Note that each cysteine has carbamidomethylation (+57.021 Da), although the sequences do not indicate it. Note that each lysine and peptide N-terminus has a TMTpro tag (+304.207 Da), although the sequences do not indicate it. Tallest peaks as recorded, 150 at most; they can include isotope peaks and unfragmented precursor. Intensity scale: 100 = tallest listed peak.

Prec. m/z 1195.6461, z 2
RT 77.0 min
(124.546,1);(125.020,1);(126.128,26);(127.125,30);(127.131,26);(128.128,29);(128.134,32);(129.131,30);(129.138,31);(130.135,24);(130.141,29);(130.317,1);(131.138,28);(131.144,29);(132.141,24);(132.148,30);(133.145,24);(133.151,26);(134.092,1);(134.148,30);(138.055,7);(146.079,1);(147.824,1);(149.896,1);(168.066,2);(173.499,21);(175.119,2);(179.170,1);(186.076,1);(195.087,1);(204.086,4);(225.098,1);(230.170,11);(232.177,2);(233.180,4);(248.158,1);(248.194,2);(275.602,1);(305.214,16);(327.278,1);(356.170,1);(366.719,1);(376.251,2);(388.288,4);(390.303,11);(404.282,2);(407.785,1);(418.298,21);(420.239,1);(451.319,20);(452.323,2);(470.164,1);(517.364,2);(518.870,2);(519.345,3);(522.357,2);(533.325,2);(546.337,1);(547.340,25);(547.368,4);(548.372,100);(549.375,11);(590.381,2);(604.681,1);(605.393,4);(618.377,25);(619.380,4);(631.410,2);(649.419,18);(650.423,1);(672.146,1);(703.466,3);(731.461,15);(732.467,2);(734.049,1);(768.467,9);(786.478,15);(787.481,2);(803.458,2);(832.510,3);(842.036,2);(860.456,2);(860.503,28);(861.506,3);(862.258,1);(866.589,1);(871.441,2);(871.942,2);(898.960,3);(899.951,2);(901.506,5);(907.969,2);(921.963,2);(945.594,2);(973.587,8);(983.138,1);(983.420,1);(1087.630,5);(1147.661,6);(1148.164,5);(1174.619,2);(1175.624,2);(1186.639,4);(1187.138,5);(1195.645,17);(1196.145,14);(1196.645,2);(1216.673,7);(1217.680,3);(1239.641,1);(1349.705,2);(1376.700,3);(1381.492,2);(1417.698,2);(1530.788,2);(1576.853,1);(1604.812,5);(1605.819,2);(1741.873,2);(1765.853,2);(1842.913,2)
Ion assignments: 126.128 = reporter, 127.125 = reporter, 127.131 = reporter, 128.128 = reporter, 128.134 = reporter, 129.131 = reporter, 129.138 = reporter, 130.135 = reporter, 130.141 = reporter, 131.138 = reporter, 131.144 = reporter, 132.141 = reporter, 132.148 = reporter, 133.145 = reporter, 133.151 = reporter, 134.148 = reporter, 305.214 = tag ion, 390.303 = a1, 418.298 = b1, 451.319 = y1, 452.323 = y1 iso1, 519.345 = a2, 547.340 = b2, 548.372 = y2, 549.375 = y2 iso1, 590.381 = a3, 618.377 = b3, 619.380 = b3 iso1, 631.410 = y3-18, 649.419 = y3, 650.423 = y3 iso1, 703.466 = a4, 731.461 = b4, 732.467 = b4 iso1, 768.467 = y4-18, 786.478 = y4, 787.481 = y4 iso1, 832.510 = a5, 860.503 = b5, 861.506 = b5 iso1, 871.441 = b12^2+, 871.942 = b12^2+ iso1, 901.506 = y5, 921.963 = b13^2+, 945.594 = a6, 973.587 = b6, 1087.630 = b7, 1174.619 = y7, 1175.624 = y7 iso1, 1186.639 = prec-18^2+, 1187.138 = prec-18^2+ iso1, 1195.645 = prec^2+, 1196.145 = prec^2+ iso1, 1196.645 = prec^2+ iso2, 1216.673 = b8, 1217.680 = b8 iso1, 1376.700 = b9, 1417.698 = y9, 1530.788 = y10, 1604.812 = b11, 1605.819 = b11 iso1, 1741.873 = b12, 1842.913 = b13
Potential peptides:
  LEALELNECIDHTPK [99%]
Precursor error: -1.3 ppm
Matched intensity: 87%
Bond coverage: 14 of 14
From protein: Glutathione S-transferase omega-1 (Gsto1, Q9Z339)
Location: 184-198
Precursor neutral mass: 2389.278 Da
Order not fixed by the main ion series: none

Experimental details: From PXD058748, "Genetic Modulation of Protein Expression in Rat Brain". The sample was prepared from Rattus norvegicus. Recorded for this sample: material: whole brain. The peptides come from proteins digested with trypsin. The instrument was Orbitrap Fusion, and the fragmentation method was HCD.